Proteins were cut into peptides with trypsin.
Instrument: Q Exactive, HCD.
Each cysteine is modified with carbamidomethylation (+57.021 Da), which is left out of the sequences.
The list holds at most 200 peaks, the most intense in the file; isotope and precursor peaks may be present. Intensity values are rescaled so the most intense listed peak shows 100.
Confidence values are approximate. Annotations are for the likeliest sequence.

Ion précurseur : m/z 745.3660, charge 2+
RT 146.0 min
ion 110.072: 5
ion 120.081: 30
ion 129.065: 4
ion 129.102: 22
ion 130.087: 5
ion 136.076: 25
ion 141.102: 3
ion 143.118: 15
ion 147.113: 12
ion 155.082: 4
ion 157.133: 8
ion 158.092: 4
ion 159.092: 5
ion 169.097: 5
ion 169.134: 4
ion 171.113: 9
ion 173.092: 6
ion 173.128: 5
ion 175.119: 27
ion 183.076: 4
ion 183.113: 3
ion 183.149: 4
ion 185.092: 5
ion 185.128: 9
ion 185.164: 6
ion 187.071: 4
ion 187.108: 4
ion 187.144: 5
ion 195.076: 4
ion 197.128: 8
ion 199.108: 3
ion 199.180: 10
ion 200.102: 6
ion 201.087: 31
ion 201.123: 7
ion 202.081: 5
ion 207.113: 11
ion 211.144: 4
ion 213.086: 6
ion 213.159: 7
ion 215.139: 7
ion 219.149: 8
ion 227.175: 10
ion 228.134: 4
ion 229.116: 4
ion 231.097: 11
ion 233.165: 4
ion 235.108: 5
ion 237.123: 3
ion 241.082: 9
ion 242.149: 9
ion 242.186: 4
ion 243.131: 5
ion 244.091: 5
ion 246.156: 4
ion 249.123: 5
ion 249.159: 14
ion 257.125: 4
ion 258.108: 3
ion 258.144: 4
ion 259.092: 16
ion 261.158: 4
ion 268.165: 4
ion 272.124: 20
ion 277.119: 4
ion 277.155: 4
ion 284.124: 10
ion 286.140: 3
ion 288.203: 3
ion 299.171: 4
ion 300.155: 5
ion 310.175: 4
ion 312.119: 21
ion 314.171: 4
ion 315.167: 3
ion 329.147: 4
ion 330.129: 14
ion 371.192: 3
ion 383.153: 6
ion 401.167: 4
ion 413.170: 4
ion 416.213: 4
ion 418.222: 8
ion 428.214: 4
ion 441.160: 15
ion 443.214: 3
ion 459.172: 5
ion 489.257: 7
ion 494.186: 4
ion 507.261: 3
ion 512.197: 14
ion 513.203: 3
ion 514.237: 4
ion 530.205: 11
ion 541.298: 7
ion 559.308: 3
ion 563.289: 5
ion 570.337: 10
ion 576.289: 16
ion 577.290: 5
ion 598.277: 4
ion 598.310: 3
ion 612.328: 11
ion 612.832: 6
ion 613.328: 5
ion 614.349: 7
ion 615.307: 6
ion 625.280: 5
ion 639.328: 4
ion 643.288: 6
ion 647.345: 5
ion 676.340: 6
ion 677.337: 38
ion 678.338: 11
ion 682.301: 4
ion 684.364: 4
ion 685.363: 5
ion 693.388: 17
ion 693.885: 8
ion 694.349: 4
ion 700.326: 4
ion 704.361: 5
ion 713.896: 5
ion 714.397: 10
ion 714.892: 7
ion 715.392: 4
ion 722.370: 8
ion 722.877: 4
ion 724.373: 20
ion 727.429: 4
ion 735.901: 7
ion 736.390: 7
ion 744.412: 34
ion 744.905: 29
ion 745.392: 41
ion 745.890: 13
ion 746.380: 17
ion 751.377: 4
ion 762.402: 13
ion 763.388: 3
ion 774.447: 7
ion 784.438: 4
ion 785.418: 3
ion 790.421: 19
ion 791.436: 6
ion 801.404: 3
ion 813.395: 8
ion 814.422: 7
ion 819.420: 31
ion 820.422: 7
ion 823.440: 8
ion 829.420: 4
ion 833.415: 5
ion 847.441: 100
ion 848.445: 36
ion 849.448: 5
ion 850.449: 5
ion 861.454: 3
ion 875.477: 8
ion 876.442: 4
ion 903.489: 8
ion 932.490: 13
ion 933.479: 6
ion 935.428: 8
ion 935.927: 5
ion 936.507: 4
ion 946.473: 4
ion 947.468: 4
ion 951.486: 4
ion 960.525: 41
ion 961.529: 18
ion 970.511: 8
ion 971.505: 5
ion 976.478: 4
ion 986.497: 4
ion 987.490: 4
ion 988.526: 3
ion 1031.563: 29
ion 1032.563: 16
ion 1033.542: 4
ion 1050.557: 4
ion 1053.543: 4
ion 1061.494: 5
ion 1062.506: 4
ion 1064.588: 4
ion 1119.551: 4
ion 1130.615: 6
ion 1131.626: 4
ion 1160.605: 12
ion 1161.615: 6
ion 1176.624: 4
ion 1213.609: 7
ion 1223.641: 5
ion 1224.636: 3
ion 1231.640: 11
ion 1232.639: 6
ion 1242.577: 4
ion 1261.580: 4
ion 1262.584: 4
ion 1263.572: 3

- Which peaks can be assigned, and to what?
  175.12 = y1 +R; 418.22 = y3 +GW; 489.26 = y4 +A; 576.29 = y5 +S; 677.34 = y6 +T; 790.42 = y7 +L; 847.44 = y8 +G; 960.53 = y9 +L; 1031.56 = y10 +A; 1160.61 = y11 +E; 1231.64 = y12 +A; 259.09 = b2 +EE; 330.13 = b3 +A; 459.17 = b4 +E; 530.21 = b5 +A; 643.29 = b6 +L; 813.40 = b8 +GL; 158.09 = y1-NH3; 241.08 = b2-H2O; 312.12 = b3-H2O; 441.16 = b4-H2O; 512.20 = b5-H2O; 625.28 = b6-H2O; 682.30 = b7-H2O; 231.10 = a2; 129.07 = int AG; 143.12 = int LG-CO; 157.13 = int AL-CO; 171.11 = int LG; 173.09 = int EA-CO; 183.08 = int EA-H2O; 185.13 = int AL; 187.14 = int LT-CO; 197.13 = int LT-H2O; 201.09 = int EA; 215.14 = int LT; 242.15 = int ALG; 272.12 = int AEA; 314.17 = int EAL; 371.19 = int EALG; 401.17 = int EAEA; 159.09 = imm(W); 513.20 = b5-H2O isotope; 577.29 = y5 isotope; 678.34 = y6 isotope; 848.45 = y8 isotope; 849.45 = y8 2nd isotope; 850.45 = y8 3rd isotope; 961.53 = y9 isotope; 1032.56 = y10 isotope; 1161.62 = y11 isotope; 1232.64 = y12 isotope

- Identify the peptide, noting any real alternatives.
  1. EEAEALGLTSAGWR (confidence 0.99)

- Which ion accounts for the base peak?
  Ion: y8. m/z: 847.441. Corresponds to the last 8 residues (GLTSAGWR), charge 1+.

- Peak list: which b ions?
  b2, b3, b4, b5, b6 and b8.

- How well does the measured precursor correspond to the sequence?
  Compared with the calculated m/z (745.3677), the error amounts to -2.3 ppm.

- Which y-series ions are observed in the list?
  y1, y3, y4, y5, y6, y7, y8, y9, y10, y11 and y12.